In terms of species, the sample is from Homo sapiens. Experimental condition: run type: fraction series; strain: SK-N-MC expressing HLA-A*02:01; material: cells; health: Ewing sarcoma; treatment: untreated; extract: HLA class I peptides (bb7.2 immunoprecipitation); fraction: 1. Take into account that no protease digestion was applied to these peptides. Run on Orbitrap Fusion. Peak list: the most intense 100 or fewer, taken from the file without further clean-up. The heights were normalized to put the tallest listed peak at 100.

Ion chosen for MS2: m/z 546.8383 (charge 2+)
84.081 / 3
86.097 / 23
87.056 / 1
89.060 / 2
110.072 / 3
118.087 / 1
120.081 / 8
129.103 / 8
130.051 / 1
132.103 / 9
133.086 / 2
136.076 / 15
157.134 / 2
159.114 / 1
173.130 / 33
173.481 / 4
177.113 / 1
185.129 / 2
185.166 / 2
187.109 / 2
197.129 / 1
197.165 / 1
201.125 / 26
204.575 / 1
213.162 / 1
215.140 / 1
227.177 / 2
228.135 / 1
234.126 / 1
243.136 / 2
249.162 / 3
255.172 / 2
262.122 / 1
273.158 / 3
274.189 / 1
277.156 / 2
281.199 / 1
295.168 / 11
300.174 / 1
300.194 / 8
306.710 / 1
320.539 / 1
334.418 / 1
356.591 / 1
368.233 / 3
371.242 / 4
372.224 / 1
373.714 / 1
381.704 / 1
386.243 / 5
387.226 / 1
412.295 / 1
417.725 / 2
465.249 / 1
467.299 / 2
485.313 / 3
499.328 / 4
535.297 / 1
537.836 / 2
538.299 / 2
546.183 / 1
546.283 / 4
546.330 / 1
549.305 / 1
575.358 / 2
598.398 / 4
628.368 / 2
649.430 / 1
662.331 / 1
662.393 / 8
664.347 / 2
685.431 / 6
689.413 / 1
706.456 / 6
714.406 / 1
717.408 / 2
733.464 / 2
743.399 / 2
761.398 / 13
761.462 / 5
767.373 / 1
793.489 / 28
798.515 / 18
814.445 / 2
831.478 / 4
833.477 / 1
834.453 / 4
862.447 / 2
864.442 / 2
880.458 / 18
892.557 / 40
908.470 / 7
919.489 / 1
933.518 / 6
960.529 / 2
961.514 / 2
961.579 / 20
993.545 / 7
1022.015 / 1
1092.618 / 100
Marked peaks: 84.081 is imm(K-17); 86.097 is imm(L/I); 132.103 is y1; 136.076 is imm(Y); 159.114 is internal VS-28; 173.130 is a2; 185.166 is internal LV-28; 187.109 is internal VS; 201.125 is b2; 213.162 is internal LV; 227.177 is internal IL; 273.158 is internal SGK; 277.156 is y2-18; 295.168 is y2; 300.194 is b3; 372.224 is internal VSGK; 386.243 is internal SGKI; 387.226 is b4; 412.295 is internal GKIL; 537.836 is parent-18^2; 649.430 is y5; 685.431 is b7; 706.456 is y6; 793.489 is y7; 798.515 is b8; 892.557 is y8; 961.579 is b9
Assignment: SLVSGKILYI
Confidence: 0.99
Modifications: none
Elemental formula: C52H89N11O14
Precursor neutral mass: 1091.662 Da